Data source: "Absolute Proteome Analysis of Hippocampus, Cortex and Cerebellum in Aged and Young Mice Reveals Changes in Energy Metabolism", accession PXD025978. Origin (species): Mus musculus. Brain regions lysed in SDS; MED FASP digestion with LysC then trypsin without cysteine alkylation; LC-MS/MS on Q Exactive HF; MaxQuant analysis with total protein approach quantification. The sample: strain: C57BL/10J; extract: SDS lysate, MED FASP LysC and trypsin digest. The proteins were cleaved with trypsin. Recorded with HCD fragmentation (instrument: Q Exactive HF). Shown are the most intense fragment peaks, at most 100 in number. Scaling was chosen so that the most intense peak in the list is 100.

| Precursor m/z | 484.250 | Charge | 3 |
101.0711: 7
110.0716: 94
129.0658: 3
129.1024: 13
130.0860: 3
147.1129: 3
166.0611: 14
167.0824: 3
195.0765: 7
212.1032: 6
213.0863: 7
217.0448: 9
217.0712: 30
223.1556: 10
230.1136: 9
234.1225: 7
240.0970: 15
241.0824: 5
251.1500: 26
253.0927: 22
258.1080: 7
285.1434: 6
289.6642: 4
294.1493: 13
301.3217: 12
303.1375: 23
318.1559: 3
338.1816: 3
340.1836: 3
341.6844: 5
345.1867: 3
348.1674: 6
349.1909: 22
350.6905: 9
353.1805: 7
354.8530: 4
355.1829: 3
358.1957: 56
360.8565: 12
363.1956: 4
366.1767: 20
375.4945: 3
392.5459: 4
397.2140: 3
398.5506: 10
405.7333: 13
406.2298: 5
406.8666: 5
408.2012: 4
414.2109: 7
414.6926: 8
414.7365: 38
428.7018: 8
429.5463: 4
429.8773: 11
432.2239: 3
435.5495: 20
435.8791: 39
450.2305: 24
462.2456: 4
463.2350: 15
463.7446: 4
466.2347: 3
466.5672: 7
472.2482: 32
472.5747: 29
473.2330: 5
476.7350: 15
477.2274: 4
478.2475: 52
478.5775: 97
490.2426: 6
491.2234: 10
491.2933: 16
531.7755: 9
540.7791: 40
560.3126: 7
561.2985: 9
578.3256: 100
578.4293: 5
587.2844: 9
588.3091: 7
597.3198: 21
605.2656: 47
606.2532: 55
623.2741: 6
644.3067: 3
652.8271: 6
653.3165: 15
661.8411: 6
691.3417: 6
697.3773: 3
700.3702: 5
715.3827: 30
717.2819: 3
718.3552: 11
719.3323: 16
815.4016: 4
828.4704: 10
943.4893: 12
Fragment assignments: 147.11 (y1 +K), 491.29 (y4 +TRS), 578.33 (y5 +S), 289.66 (y5^2+), 715.38 (y6 +H), 358.20 (y6^2+), 828.47 (y7 +I), 414.74 (y7^2+), 943.49 (y8 +D), 472.25 (y8^2+), 540.78 (y9^2+ +H), 360.86 (y9^3+), 597.32 (y10^2+ +L), 398.55 (y10^3+), 661.84 (y11^2+ +E), 258.11 (b2 +QE), 623.27 (b5 +LHD), 652.83 (b11^2+), 129.10 (y1-18), 130.09 (y1-17), 560.31 (y5-18), 561.30 (y5-17), 697.38 (y6-18), 349.19 (y6-18^2+), 405.73 (y7-18^2+), 406.23 (y7-17^2+), 463.74 (y8-17^2+), 531.78 (y9-18^2+), 588.31 (y10-18^2+), 240.10 (b2-18), 241.08 (b2-17), 353.18 (b3-18), 490.24 (b4-18), 491.22 (b4-17), 605.27 (b5-18), 606.25 (b5-17), 303.14 (b5-18^2+), 718.36 (b6-18), 719.33 (b6-17), 428.70 (b7-17^2+), 644.31 (b11-17^2+), 101.07 (a1), 230.11 (a2), 478.25 (parent-18^3+), 478.58 (parent-17^3+), 223.16 (internal LH-28), 251.15 (internal LH), 253.09 (internal HD), 338.18 (internal IHS), 345.19 (internal STR), 366.18 (internal LHD), 110.07 (immonium H)
Rank 1: QELHDIHSTRSK [near certain]
Monoisotopic mass: 1449.7324 Da; Explained intensity: 72%; Backbone bonds with an ion: 9 of 11; Source protein: Neuronal membrane glycoprotein M6-a (Gpm6a, P35802); Location: 260-271; Organism: Mus musculus; Neutral mass: 1449.728 Da; Peptide ends: one end was not made by the enzyme; Stretches of unproven order: T9-S11